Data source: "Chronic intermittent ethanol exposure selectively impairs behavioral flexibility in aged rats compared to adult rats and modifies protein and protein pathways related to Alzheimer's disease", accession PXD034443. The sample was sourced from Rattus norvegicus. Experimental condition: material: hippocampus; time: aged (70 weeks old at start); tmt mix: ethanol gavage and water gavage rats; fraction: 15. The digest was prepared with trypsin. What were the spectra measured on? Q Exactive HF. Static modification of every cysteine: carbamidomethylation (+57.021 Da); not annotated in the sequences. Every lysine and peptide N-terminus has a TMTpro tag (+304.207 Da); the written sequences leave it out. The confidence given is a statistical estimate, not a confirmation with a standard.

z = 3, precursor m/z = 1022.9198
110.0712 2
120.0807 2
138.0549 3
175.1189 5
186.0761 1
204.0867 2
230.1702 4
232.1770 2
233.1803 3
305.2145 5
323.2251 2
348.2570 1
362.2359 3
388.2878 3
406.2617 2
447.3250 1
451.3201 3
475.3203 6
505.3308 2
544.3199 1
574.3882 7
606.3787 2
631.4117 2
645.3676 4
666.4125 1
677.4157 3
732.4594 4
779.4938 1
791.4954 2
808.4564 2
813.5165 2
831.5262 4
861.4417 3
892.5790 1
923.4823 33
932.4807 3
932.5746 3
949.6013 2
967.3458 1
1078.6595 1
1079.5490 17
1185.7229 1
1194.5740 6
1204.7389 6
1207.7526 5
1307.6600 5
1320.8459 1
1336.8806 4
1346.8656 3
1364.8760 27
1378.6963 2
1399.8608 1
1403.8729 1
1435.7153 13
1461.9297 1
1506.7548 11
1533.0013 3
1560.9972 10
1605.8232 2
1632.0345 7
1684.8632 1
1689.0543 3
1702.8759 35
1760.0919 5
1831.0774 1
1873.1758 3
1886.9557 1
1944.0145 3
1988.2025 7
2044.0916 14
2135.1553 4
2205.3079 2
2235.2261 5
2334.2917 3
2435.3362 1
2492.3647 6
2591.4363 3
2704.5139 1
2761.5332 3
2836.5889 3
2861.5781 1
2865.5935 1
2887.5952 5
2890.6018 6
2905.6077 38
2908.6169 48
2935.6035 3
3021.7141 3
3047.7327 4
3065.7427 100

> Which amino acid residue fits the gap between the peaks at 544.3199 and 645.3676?
For a gap of 101.0477, the match is threonine (T), with residue mass 101.0477.

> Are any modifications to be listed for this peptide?
No.

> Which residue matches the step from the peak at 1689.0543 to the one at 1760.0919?
The gap amounts to 71.0376; the matching residue is alanine (A) at residue mass 71.0371.

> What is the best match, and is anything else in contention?
GLVGTVTKPVAGALDFASETAQAVR
Reliability: near certain

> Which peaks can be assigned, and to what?
120.0807  F immonium
175.1189  y_1
305.2145  whole tag
362.2359  b_1
447.3250  a_2
475.3203  b_2
544.3199  y_5
574.3882  b_3
631.4117  b_4
645.3676  y_6
732.4594  b_5
813.5165  b_6-H2O
831.5262  b_6
861.4417  y_8
932.4807  y_9
932.5746  b_7
1079.5490  y_10
1194.5740  y_11
1307.6600  y_12
1336.8806  a_8
1346.8656  b_8-H2O
1364.8760  b_8
1378.6963  y_13
1435.7153  y_14
1461.9297  b_9
1506.7548  y_15
1533.0013  a_10
1560.9972  b_10
1605.8232  y_16
1632.0345  b_11
1684.8632  y_17-H2O
1689.0543  b_12
1702.8759  y_17
1760.0919  b_13
1873.1758  b_14
1988.2025  b_15
2704.5139  b_22-H2O

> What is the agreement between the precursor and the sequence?
Expected m/z 1022.9196; deviation +0.2 ppm.

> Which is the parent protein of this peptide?
Vacuolar protein sorting 13 homolog D (Vps13d, A0A8I6GHP9), residues 4190 to 4214; the same sequence is also encoded elsewhere (other genes: 1).